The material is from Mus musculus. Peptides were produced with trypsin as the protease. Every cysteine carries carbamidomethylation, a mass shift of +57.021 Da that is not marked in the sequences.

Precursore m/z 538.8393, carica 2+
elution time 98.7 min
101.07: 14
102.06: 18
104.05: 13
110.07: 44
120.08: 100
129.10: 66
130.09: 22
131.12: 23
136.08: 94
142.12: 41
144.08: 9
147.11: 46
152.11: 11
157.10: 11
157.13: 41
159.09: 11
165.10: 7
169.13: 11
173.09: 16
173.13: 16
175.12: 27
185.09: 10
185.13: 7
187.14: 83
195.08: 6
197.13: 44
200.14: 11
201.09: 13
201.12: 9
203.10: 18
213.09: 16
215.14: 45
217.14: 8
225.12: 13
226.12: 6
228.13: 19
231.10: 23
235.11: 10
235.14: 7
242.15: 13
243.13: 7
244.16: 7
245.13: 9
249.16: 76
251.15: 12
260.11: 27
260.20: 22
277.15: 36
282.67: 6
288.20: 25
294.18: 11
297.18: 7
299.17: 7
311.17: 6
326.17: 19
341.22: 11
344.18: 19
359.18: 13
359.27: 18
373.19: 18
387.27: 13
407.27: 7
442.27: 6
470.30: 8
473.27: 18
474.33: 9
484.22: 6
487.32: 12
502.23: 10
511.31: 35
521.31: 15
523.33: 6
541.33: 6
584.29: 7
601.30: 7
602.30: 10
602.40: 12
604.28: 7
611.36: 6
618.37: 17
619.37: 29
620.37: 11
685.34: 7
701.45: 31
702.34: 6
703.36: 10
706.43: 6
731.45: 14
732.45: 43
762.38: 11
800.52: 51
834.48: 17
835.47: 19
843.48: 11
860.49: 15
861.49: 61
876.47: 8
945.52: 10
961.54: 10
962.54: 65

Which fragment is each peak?
147.11 (y1) | 260.20 (y2) | 474.33 (y4) | 701.45 (y6) | 800.52 (y7) | 277.15 (b2) | 129.10 (y1-H2O) | 130.09 (y1-NH3) | 249.16 (a2) | 101.07 (imm(Q)) | 136.08 (imm(Y))

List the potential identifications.
LYVVQTLIK
Posterior probability: 99%
Not ruled out: none in contention